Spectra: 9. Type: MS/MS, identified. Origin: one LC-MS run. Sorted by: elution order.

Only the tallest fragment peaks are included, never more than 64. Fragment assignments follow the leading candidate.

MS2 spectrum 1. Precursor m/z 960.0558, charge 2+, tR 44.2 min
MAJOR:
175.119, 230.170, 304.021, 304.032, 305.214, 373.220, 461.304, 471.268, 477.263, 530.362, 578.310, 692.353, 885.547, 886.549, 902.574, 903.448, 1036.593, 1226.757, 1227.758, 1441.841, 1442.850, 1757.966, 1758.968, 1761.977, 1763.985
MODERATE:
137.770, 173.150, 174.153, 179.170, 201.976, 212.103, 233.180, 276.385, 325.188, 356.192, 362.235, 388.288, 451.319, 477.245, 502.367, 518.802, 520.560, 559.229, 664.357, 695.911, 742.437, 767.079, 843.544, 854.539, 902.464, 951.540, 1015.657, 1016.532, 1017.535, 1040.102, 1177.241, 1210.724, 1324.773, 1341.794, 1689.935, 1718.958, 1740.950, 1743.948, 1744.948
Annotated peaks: y1 +R 175.119, y3 +PT 373.220, y5 +PK(tmtpro) 902.574, y6 +I 1015.657, y8 +PN 1226.757, y10 +TN 1441.841, b1 +(tmtpro)-G 362.235, b2 +D 477.263, b3 +T 578.310, b4 +N 692.353, b6 +PN 903.448, b7 +I 1016.532, y3-NH3 356.192, y5-NH3 885.547, a4 664.357, PNI internal 325.188, PNIPK(tmtpro) internal 854.539, intact tag 305.214, y5-NH3 isotope 886.549, b7 isotope 1017.535, y8 isotope 1227.758, y10 isotope 1442.850
Best hit: (tmtpro)-GDTNPNIPK(tmtpro)PTR at M+1
Reliability: 0.99
Elemental formula: C71[13C]14H142N20[15N]4O25
Bond coverage: 8 of 11
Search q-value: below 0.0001
Protein: Carnitine O-palmitoyltransferase 1, liver isoform (Cpt1a, P32198)
Observed mass: 1918.097 Da (M+1 peak)
Order not shown by the fragments: P5-N6, P8-K9, P10-T11

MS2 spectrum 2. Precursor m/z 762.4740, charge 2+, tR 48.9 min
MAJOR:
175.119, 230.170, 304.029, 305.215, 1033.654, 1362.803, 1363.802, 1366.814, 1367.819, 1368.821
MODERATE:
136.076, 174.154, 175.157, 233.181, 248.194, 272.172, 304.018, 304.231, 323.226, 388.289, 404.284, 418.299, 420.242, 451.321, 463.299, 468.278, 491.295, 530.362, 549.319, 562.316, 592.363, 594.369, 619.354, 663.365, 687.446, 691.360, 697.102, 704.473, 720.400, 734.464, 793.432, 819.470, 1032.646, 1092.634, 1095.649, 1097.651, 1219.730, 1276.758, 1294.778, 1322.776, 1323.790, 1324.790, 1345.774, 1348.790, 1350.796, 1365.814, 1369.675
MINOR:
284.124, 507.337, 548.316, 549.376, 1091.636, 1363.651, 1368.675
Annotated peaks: y1 +R 175.119, y2 +P 272.172, y3 +K(tmtpro) 704.473, y7 1032.646, b1 +(tmtpro)-W 491.295, b2 +G 548.316, b3 +A 619.354, b4 +T 720.400, b5 +V 819.470, y3-NH3 687.446, a1 463.299, intact tag 305.215, b2 isotope 549.319, y7 isotope 1033.654
Best hit: (tmtpro)-WGATVK(tmtpro)PR at M+1
Reliability: 0.90
Elemental formula: C58[13C]14H117N15[15N]4O16
Bond coverage: 7 of 7
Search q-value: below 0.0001
Observed mass: 1522.933 Da (M+1 peak)
Order not shown by the fragments: none

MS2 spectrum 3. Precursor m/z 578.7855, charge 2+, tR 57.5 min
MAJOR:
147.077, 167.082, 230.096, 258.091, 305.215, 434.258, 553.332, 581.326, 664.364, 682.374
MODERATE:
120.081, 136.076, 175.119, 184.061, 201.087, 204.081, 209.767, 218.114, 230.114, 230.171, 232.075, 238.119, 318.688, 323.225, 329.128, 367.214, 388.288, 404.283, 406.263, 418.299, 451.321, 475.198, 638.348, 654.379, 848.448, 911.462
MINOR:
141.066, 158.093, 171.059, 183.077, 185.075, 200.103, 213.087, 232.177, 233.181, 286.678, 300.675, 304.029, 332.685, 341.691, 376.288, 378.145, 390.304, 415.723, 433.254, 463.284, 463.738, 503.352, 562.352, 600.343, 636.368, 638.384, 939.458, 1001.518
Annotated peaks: y1 +Q 147.077, y2 +A 218.114, y3 +C(cam) 378.145, y4 +P 475.198, b1 +(tmtpro)-E 434.258, b2 +F 581.326, b3 +T 682.374, b5 +PC(cam) 939.458, y2-H2O 200.103, y2-NH3 201.087, b3-H2O 664.364, a1 406.263, a2 553.332, a3 654.379, a5 911.462, C(cam)A-CO internal 204.081, PC(cam)-CO internal 230.096, C(cam)A internal 232.075, PC(cam) internal 258.091, PC(cam)A internal 329.128, Imm-F 120.081, intact tag 305.215
Best hit: (tmtpro)-EFTPC(cam)AQ
Reliability: 0.99
Elemental formula: C44[13C]7H78N10[15N]2O16S
Bond coverage: 6 of 6
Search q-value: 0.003
Observed mass: 1155.556 Da
Termini: one end was not made by the enzyme
Order not shown by the fragments: none

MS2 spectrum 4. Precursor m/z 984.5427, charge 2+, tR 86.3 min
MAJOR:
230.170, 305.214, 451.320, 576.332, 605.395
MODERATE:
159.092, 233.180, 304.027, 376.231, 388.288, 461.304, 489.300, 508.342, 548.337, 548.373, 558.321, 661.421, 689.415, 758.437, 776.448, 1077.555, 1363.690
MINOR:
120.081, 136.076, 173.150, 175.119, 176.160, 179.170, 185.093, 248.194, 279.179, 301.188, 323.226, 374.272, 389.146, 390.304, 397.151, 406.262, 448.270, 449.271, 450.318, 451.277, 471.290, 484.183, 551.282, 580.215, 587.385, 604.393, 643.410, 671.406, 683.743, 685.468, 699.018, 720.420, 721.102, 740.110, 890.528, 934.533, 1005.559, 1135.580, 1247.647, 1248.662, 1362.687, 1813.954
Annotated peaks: y1 +K(tmtpro) 451.320, y2 +G 508.342, y3 +P 605.395, y4 +D 720.420, y6 +GL 890.528, y7 +D 1005.559, b2 +(tmtpro)-PS 489.300, b3 +S 576.332, b4 +I 689.415, b5 +S 776.448, b7 +WD 1077.555, b10 +GLD 1362.687, y3-H2O 587.385, b2-H2O 471.290, b3-H2O 558.321, b4-H2O 671.406, b5-H2O 758.437, a1 374.272, a2 461.304, a3 548.337, a4 661.421, SWD internal 389.146, Imm-W 159.092, intact tag 305.214, b10 isotope 1363.690
Best hit: (tmtpro)-PSSISWDGLDPGK(tmtpro) at M+1
Reliability: 0.90
Elemental formula: C76[13C]14H141N17[15N]4O27
Bond coverage: 10 of 12
Observed mass: 1967.071 Da (M+1 peak)
Order not shown by the fragments: P1-S2, G8-L9

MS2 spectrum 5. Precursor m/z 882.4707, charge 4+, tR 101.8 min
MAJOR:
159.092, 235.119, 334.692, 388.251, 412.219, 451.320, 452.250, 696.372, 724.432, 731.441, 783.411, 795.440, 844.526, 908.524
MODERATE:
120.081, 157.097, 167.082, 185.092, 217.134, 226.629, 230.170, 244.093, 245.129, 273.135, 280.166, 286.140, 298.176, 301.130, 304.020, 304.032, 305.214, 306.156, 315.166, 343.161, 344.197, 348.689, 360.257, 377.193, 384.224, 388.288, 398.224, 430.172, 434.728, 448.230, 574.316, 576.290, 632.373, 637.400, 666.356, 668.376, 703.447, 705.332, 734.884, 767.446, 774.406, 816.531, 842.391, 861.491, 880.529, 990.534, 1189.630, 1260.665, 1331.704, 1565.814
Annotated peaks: y1 +K(tmtpro) 451.320, y2 +W 637.400, y3 +S 724.432, y4 +H 861.491, y5 +E 990.534, y7 +AQ 1189.630, y8 +A 1260.665, y9 +A 1331.704, y9(2+) 666.356, y10(2+) +H 734.884, y11 +P 1565.814, y11(2+) 783.411, b1 +(tmtpro)-M(ox) 452.250, b3 +PF 696.372, b4 +V 795.440, b5 +I 908.524, b3-CH4SO 632.373, b4-CH4SO 731.441, b5-CH4SO 844.526, a3 668.376, a4 767.446, a5 880.529, PS-CO internal 157.097, PS-H2O internal 167.082, PS internal 185.092, PF-CO internal 217.134, PH internal 235.119, GGE internal 244.093, PF internal 245.129, NW-CO internal 273.135, IPS-H2O internal 280.166, GEV internal 286.140, IPS internal 298.176, NW internal 301.130, PHA internal 306.156, SIN internal 315.166, GGEV internal 343.161, PFV internal 344.197, PHAA internal 377.193, PSIN internal 412.219, WGGE internal 430.172, PHAAA internal 448.230, PHAAAQ internal 576.290, Imm-F 120.081, Imm-W 159.092, intact tag 305.214
Best hit: (tmtpro)-M(ox)PFVIPSINWGGEVIPHAAAQEHSWK(tmtpro) at M+1
Reliability: 0.95
Elemental formula: C151[13C]14H247N37[15N]4O42S
Bond coverage: 14 of 25
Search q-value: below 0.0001
Protein: Bile acid-CoA:amino acid N-acyltransferase (Baat, Q63276)
Observed mass: 3525.854 Da (M+1 peak)
Order not shown by the fragments: P2-F3, P6-I15, A20-Q21

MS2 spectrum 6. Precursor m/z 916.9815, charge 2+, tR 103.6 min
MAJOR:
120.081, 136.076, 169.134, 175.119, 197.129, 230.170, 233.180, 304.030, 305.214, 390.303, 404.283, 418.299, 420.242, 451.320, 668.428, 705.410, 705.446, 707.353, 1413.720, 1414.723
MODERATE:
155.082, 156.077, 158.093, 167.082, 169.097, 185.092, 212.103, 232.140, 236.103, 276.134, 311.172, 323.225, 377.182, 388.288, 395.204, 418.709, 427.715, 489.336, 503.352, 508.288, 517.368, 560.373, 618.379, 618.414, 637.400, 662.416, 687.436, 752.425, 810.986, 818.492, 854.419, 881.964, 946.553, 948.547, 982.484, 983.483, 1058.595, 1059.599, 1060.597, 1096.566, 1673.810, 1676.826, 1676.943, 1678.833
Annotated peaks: y1 +R 175.119, y2 +G 232.140, y3 +Y 395.204, y4 +L 508.288, y12 1413.720, b1 +(tmtpro)-N(deam) 420.242, b4 +GET 707.353, b5 +F 854.419, b6 +Q 982.484, y1-NH3 158.093, TFQ internal 377.182, Imm-F 120.081, Imm-Y 136.076, intact tag 305.214, b6 isotope 983.483
Best hit: (tmtpro)-N(deam)GETFQLMVLYGR
Reliability: 0.99
Elemental formula: C76[13C]7H130N18[15N]2O24S
Bond coverage: 8 of 12
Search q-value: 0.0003
Observed mass: 1831.948 Da
Order not shown by the fragments: G2-T4, L7-V9

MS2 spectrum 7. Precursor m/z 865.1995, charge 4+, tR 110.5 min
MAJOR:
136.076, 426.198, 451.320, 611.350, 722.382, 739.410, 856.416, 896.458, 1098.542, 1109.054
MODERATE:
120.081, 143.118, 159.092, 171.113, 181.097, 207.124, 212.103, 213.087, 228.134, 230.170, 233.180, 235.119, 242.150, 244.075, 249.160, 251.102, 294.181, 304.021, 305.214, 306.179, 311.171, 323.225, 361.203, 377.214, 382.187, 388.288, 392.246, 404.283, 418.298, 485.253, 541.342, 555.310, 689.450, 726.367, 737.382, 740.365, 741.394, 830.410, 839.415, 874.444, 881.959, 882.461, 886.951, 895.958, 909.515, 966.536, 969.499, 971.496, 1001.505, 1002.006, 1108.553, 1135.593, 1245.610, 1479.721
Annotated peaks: y1 +K(tmtpro) 451.320, y2 +C(cam) 611.350, y2(2+) 306.179, y3 +Q 739.410, y5 +GL 909.515, y6 +G 966.536, b1 +(tmtpro)-S 392.246, b2 +Y 555.310, b3 +W 741.394, b4 +D 856.416, b5 +L 969.499, b6 +E 1098.542, b7 +F 1245.610, b9 +PH 1479.721, b9(2+) 740.365, b11(2+) +PT 839.415, b12(2+) +L 895.958, b14(2+) +PN 1001.505, b16(2+) +VD 1108.553, y3-NH3 722.382, y13-NH3(2+) 882.461, b11-H2O(2+) 830.410, b12-H2O(2+) 886.951, IG-CO internal 143.118, IG internal 171.113, PH-CO internal 207.124, PN internal 212.103, IGG internal 228.134, PH internal 235.119, LQ internal 242.150, PNV internal 311.171, FPH internal 382.187, PNVD internal 426.198, Imm-F 120.081, Imm-Y 136.076, Imm-W 159.092, intact tag 305.214, b12(2+) isotope 896.458, b14(2+) isotope 1002.006, b16(2+) isotope 1109.054
Best hit: (tmtpro)-SYWDLEFPHPTLPNVDYIGGLQC(cam)K(tmtpro)
Reliability: 0.99
Elemental formula: C148[13C]14H239N33[15N]4O44S
Bond coverage: 17 of 23
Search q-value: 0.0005
Observed mass: 3456.769 Da
Order not shown by the fragments: P8-H9, P10-T11, P13-N14, V15-D16, Y17-I18, G20-L21

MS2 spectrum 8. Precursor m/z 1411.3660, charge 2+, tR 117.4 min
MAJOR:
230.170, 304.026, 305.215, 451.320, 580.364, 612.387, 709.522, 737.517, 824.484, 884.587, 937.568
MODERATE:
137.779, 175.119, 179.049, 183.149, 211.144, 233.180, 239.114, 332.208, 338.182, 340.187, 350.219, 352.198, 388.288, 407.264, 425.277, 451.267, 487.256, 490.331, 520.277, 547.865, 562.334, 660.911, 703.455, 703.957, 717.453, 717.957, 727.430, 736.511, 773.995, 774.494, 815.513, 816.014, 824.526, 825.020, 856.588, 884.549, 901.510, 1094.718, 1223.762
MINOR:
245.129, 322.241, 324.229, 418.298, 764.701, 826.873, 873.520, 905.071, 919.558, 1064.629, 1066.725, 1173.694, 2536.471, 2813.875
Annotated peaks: y1 +K(tmtpro) 451.320, y2 +E 580.364, y3 +F 727.430, y4 +P 824.484, y5 +L 937.568, y7 +HV 1173.694, b1 +(tmtpro)-K(tmtpro) 737.517, b2 +F 884.587, b4 +PL 1094.718, b5 +E 1223.762, b8(2+) +PLI 773.995, b9(2+) +T 824.526, y5-H2O 919.558, b9-H2O(2+) 815.513, b9-NH3(2+) 816.014, a1 709.522, a2 856.588, a4 1066.725, PL-CO internal 183.149, PL internal 211.144, TH internal 239.114, FP internal 245.129, PLI internal 324.229, THV internal 338.182, PLE internal 340.187, HVL internal 350.219, ITH internal 352.198, PLIT internal 425.277, ITHV internal 451.267, FPLE internal 487.256, PLITH internal 562.334, intact tag 305.215, b8(2+) isotope 774.494, b9(2+) isotope 825.020
Best hit: (tmtpro)-K(tmtpro)FPLEPLITHVLPFEK(tmtpro) at M+1
Reliability: 0.99
Elemental formula: C118[13C]21H221N23[15N]6O31
Bond coverage: 11 of 15
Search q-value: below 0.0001
Observed mass: 2820.717 Da (M+1 peak)
Order not shown by the fragments: P3-L4, P6-I8, H10-V11

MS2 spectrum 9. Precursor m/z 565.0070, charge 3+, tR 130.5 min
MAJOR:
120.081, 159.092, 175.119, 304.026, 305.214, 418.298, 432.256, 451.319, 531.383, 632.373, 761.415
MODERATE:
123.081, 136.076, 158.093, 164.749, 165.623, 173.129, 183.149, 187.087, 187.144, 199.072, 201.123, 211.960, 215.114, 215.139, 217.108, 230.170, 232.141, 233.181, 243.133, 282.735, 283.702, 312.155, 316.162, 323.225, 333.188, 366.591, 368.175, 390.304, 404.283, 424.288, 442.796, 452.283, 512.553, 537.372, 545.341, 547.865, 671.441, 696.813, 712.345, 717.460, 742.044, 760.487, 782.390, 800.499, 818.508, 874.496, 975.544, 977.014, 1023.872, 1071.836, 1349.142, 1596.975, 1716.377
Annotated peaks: y1 +R 175.119, y2 +G 232.141, y3 +T 333.188, y4 +V 432.256, y5 +L 545.341, y6 +S 632.373, y7 +E 761.415, y8 +L 874.496, y9 +T 975.544, b1 +(tmtpro)-L 418.298, b2 +L 531.383, b3 +W 717.460, b4 +T 818.508, y1-NH3 158.093, y2-NH3 215.114, y3-NH3 316.162, b4-H2O 800.499, a1 390.304, SL-CO internal 173.129, TL-CO internal 187.144, SL internal 201.123, TL internal 215.139, LE internal 243.133, Imm-W 159.092, intact tag 305.214
Best hit: (tmtpro)-LLWTLESLVTGR at M+1
Reliability: 0.99
Elemental formula: C72[13C]7H131N17[15N]2O21
Bond coverage: 11 of 11
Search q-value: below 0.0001
Protein: Aldehyde dehydrogenase family 16 member A1 (Aldh16a1, Q3T1L0)
Observed mass: 1691.999 Da (M+1 peak)
Order not shown by the fragments: none

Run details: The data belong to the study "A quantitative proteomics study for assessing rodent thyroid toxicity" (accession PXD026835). Sample origin: Rattus norvegicus. Male Wistar rats were fed the direct thyroid toxicant propylthiouracil or the indirect toxicant phenytoin at two doses for 2 or 4 weeks, or 4 weeks plus 2 weeks recovery, with vehicle-diet controls, to study thyroid toxicity by multi-omics. Liver and thyroid proteomes were measured in TMTpro 16-plex mixes, each combining treatment groups, controls and a pooled reference. The runs here are the two fractions of one liver TMT mix. The peptides come from proteins digested with trypsin. Mass spectrometer: Q Exactive HF. Fragmentation method: HCD.